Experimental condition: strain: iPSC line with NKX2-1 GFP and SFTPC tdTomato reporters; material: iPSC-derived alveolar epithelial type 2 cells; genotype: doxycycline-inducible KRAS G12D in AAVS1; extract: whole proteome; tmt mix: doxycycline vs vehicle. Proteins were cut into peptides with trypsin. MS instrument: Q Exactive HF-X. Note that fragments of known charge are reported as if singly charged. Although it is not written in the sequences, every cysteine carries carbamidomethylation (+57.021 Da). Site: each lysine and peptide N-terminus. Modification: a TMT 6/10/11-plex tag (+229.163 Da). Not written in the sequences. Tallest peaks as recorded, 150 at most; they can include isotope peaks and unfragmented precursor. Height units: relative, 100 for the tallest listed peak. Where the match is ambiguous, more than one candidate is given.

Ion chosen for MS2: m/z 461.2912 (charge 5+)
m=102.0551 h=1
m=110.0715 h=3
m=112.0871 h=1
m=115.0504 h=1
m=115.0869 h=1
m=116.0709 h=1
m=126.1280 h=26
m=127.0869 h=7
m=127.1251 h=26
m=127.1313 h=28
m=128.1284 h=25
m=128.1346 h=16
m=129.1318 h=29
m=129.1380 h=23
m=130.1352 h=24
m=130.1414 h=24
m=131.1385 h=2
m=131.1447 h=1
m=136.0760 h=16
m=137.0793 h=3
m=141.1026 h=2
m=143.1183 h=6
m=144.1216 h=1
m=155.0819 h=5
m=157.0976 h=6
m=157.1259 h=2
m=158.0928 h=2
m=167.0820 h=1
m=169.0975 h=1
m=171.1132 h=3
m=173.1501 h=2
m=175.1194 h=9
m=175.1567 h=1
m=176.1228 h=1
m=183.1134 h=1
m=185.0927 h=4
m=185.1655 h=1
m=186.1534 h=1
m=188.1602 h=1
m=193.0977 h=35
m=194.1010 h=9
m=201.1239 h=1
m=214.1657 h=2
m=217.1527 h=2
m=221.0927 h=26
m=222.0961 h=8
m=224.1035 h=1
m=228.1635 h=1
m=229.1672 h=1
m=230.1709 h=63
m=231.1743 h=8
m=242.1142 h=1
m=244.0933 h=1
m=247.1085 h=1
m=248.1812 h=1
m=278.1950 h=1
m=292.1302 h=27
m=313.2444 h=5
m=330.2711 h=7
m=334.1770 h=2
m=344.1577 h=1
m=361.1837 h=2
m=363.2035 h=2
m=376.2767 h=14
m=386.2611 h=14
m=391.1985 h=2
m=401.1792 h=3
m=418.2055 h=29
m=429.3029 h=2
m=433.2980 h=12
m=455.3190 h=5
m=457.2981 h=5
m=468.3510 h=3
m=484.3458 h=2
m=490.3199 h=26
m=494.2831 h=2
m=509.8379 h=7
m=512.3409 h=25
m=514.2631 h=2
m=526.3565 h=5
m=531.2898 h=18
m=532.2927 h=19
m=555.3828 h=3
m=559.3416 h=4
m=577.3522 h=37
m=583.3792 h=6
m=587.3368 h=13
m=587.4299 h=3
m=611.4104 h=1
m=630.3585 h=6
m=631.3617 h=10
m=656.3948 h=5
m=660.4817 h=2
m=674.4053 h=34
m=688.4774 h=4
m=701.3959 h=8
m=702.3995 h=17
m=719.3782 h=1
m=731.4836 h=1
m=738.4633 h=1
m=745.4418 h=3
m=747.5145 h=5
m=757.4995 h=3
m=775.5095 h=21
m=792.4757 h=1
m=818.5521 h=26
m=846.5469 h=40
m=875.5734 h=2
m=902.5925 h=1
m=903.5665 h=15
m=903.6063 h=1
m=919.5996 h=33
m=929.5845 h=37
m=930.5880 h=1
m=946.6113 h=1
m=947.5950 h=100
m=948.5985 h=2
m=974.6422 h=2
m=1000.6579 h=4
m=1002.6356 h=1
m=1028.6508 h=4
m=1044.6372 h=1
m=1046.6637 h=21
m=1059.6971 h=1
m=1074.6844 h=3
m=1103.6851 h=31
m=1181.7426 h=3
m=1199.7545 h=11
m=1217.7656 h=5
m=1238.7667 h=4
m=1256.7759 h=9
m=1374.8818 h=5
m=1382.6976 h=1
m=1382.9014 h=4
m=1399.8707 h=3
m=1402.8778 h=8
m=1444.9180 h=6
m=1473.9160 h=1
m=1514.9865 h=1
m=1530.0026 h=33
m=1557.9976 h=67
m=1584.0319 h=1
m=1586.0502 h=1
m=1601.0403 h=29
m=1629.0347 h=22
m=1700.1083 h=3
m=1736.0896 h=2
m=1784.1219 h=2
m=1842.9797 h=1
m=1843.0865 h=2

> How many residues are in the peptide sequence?
Residues: 15.

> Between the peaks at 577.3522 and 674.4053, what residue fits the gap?
Gap: 97.0531 | Match: proline (P) | Residue mass: 97.0528

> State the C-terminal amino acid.
Lysine, symbol K.

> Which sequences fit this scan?
KTSATVGPKAPSGGK [very high, 99%]

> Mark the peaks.
y1	376.2767
y2	433.2980
y2++	217.1527
y3	490.3199
y4	577.3522
y5	674.4053
y6	745.4418
y8	1199.7545
y9	1256.7759
b1	587.4299
b2	688.4774
b3	775.5095
b4	846.5469
b5	947.5950
b6	1046.6637
b7	1103.6851
b9	1557.9976
b10	1629.0347
y4-H2O	559.3416
y5-H2O	656.3948
y8-H2O	1181.7426
y9-H2O	1238.7667
b3-H2O	757.4995
b5-H2O	929.5845
b6-H2O	1028.6508
a2	660.4817
a3	747.5145
a4	818.5521
a5	919.5996
a9	1530.0026
a10	1601.0403
internal-GG	115.0504
internal-GP-CO	127.0869
internal-AP-CO	141.1026
internal-GP	155.0819
internal-VG	157.0976
internal-PS-H2O	167.0820
internal-AP	169.0975
internal-TV-H2O	183.1134
internal-PS	185.0927
internal-TV	201.1239
internal-PSG-H2O	224.1035
internal-PSG	242.1142
internal-KA	429.3029
internal-PK	455.3190
internal-GPK	512.3409
internal-PKA	526.3565
internal-GPKA	583.3792
internal-VGPK	611.4104
whole tag	230.1709
reporter ion	126.1280
reporter ion	127.1251
reporter ion	127.1313
reporter ion	128.1284
reporter ion	128.1346
reporter ion	129.1318
reporter ion	129.1380
reporter ion	130.1352
reporter ion	130.1414
reporter ion	131.1385
reporter ion	131.1447
whole tag iso1	231.1743
b5-H2O iso1	930.5880
b5 iso1	948.5985